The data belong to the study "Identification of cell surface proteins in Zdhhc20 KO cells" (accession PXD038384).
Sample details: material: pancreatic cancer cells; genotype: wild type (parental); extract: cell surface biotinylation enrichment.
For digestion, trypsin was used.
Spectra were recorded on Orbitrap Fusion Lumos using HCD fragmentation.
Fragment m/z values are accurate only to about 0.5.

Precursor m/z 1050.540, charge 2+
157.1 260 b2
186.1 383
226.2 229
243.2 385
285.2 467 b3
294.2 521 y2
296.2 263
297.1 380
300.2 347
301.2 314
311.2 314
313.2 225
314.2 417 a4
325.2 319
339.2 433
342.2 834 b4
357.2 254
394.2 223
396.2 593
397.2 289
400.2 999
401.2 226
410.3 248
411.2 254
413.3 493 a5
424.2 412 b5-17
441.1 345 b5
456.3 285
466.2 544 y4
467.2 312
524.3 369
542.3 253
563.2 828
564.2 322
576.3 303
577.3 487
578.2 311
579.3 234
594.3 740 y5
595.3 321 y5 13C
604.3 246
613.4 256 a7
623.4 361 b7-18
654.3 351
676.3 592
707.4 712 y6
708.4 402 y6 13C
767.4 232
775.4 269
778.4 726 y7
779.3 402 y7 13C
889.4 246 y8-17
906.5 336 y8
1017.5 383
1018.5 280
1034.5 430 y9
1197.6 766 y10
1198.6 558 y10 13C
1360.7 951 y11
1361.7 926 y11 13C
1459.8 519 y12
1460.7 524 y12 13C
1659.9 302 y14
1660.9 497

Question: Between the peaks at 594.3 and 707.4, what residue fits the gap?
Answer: It works out to 113.1, which fits leucine or isoleucine (L/I) (residue mass 113.1).

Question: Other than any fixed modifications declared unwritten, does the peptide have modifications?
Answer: No reportable modification.

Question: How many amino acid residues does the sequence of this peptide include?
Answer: A total of 19 residues.

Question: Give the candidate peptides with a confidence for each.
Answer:
- VGQGVSLVYYQQALQGDFK: secure

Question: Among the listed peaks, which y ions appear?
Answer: y2, y4, y5, y6, y7, y8, y9, y10, y11, y12 and y14.

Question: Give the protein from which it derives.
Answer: Junctional adhesion molecule B (Jam2, Q9JI59), residues 67 to 85.